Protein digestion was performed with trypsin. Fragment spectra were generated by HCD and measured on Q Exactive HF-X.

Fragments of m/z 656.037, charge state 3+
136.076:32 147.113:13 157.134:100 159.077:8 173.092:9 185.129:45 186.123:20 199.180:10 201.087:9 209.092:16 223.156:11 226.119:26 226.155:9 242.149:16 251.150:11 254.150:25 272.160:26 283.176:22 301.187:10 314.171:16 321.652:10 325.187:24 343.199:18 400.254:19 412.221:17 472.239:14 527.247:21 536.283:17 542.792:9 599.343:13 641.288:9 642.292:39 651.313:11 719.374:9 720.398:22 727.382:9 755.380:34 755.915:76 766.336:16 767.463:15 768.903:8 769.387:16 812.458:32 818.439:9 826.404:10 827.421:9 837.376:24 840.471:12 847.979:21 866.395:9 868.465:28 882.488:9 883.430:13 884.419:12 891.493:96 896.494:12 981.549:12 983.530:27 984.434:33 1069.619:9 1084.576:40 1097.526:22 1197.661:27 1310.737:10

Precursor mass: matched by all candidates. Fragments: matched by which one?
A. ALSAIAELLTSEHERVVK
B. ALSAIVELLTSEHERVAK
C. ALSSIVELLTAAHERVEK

Best fit: A
Tally of matched b and y ions: 16 for A, 9 for B and 6 for C.

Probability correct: 0.99
Peaks accounted for: 157.134 a2+, 891.493 y16++, 755.915 y13++, 185.129 b2+, 1084.576 y9+, 812.458 y14++, 983.530 y8+, 1197.661 y10+, 272.160 b3+, 254.150 b3-H2O+, 325.187 b4-H2O+, 720.398 y12++, 847.979 y15++, 343.199 b4+, 314.171 internal-IAE, 767.463 y6+, 147.113 y1+, 896.494 y7+, 1310.737 y11+, 201.087 internal-AE, 173.092 internal-AE-CO, 542.792 y9++, 882.488 y16-H2O++, 159.077 internal-SA